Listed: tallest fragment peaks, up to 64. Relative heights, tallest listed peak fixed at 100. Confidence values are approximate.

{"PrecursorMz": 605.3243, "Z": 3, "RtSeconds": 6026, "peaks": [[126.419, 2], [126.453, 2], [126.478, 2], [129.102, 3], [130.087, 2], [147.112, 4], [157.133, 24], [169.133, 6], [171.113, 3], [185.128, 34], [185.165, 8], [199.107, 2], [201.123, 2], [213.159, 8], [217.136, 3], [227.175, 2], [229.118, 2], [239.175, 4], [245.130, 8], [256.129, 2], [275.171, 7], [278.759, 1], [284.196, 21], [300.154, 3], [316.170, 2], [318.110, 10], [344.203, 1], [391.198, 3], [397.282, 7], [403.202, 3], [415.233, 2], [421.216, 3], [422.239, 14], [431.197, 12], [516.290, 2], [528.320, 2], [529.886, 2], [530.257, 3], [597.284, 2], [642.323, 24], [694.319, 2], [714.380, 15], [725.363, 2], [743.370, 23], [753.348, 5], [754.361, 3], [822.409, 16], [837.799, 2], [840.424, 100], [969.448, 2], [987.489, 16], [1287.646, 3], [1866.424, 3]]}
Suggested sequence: ALVLMADIFPTGYFGAK
Chance of being right: 99%
Chemical formula: C87H132N18O22S
Precursor error: +1.5 ppm
Bond coverage: 12 of 16
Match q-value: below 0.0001
Source protein: S-(Hydroxymethyl)glutathione dehydrogenase (SMACR_00118, A0A8S8ZQR7)
Organism: Sordaria macrospora
Precursor neutral mass: 1812.951 Da
Ions assigned: 129.10: y1-18, 130.09: y1-17, 147.11: y1, 157.13: a2, 171.11: PT-28 internal, 185.13: b2, 185.17: LV-28 internal, 199.11: PT internal, 201.12: y2-17, 213.16: LV internal, 217.14: LM-28 internal, 229.12: DI internal, 245.13: LM internal, 256.13: PTG internal, 275.17: y3, 284.20: b3, 300.15: ADI internal, 316.17: LMA internal, 318.11: MAD internal, 397.28: b4, 415.23: VLMA internal, 422.24: y4, 431.20: LMAD internal, 528.32: b5, 642.32: y6, 714.38: b7, 725.36: y7-18, 743.37: y7, 822.41: y8-18, 840.42: y8, 987.49: y9

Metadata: Material from Sordaria macrospora was analysed. Conditions of this sample: strain: R19027 (wild type); genotype: wild type; genome: PRJNA391581; material: mycelium; time: 7 days; medium: BMM liquid medium; method: trypsin digestion, pH 8. Peptides were produced with trypsin as the protease.